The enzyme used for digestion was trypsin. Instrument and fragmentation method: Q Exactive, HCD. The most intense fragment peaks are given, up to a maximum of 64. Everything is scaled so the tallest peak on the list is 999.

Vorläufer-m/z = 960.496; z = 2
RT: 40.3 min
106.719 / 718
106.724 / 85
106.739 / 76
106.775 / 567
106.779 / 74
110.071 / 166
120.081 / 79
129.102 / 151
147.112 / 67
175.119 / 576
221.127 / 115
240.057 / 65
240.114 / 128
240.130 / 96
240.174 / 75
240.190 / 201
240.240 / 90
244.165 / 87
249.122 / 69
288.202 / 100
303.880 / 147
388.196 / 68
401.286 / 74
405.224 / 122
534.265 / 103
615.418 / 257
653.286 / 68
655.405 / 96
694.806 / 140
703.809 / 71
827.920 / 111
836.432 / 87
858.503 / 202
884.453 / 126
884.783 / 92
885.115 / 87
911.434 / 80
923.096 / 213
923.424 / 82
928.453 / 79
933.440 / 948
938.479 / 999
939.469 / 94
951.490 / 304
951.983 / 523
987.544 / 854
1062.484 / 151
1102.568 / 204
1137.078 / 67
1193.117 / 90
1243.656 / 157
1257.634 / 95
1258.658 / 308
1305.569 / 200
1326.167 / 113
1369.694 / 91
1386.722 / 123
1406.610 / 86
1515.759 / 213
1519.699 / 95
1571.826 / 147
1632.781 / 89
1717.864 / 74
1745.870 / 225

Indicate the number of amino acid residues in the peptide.
Number of residues: 16.

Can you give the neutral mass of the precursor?
Evaluating 2 × (m/z − 1.00728) gives 1918.977 Da.

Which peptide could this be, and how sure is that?
TFREQGVDENETLLLR (99%)

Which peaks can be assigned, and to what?
- 120.081: F immonium
- 175.119: y1
- 221.127: a2
- 249.122: b2
- 288.202: y2
- 388.196: b3-NH3
- 401.286: y3
- 405.224: b3
- 534.265: b4
- 615.418: y5
- 653.286: b11++
- 694.806: b12-H2O++
- 703.809: b12++
- 827.920: y14-NH3++
- 836.432: y14++
- 858.503: y7
- 933.440: b8
- 951.490: precursor-H2O++
- 951.983: precursor-NH3++
- 987.544: y8
- 1062.484: b9
- 1102.568: y9
- 1258.658: y11
- 1305.569: b11
- 1369.694: y12-NH3
- 1386.722: y12
- 1406.610: b12
- 1515.759: y13
- 1519.699: b13
- 1632.781: b14
- 1717.864: a15
- 1745.870: b15

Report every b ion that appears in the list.
b2, b3, b4, b8, b9, b11, b12, b13, b14 and b15.

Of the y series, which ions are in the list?
y1, y2, y3, y5, y7, y8, y9, y11, y12, y13 and y14.